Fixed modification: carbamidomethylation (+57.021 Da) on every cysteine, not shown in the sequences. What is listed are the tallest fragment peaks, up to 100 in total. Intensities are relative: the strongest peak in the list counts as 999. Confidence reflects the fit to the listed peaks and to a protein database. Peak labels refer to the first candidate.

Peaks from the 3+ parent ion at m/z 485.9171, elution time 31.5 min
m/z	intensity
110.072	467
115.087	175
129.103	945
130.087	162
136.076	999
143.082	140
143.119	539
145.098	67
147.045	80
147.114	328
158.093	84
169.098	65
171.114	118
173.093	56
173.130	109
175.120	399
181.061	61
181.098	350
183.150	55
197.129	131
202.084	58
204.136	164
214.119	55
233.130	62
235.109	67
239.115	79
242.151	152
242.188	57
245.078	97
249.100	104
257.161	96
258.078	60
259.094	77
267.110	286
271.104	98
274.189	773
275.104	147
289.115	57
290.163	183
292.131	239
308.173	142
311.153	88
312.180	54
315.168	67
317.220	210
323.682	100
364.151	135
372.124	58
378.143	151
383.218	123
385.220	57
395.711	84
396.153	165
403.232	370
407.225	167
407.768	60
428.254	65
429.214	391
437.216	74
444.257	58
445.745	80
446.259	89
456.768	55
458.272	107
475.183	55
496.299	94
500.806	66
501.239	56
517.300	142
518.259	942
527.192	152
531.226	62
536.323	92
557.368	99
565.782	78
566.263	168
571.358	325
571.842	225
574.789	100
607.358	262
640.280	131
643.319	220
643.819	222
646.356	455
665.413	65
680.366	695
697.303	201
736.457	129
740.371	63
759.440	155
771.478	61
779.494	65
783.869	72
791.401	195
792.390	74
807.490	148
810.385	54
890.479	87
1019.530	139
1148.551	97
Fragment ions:
y4 518.259
y2 274.189
a2 143.119
Imm-H 110.072
y5 646.356
y1 175.120
y10+++ 429.214
y3 403.232
y10++ isotope 643.819
y10++ 643.319
b6 697.303
b3-H2O 290.163
b5 566.263
HEE internal 396.153
y6 759.440
HEEM internal 527.192
HEE-H2O internal 378.143
b3 308.173
y8 1019.530
b2 171.114
y5++ 323.682
y9++ 574.789
y2-NH3 257.161
y7 890.479
y1-NH3 158.093
y7++ 445.745
y9-H2O++ 565.782
b4 437.216
y5-NH3++ 315.168
y3-H2O 385.220
b7 810.385
Leading candidate: GIHEEMLKDEVR
Probability: 99%
Lower-ranked matches: -
Formula: C61H102N18O21S | Calculated monoisotopic mass: 1454.7188 Da | Precursor mass error: +7.3 ppm | Intensity explained: 41% | Neutral mass: 1454.729 Da | Order not shown by the fragments: G1-I2

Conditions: Taxonomy: Homo sapiens. The peptide ions were fragmented by HCD.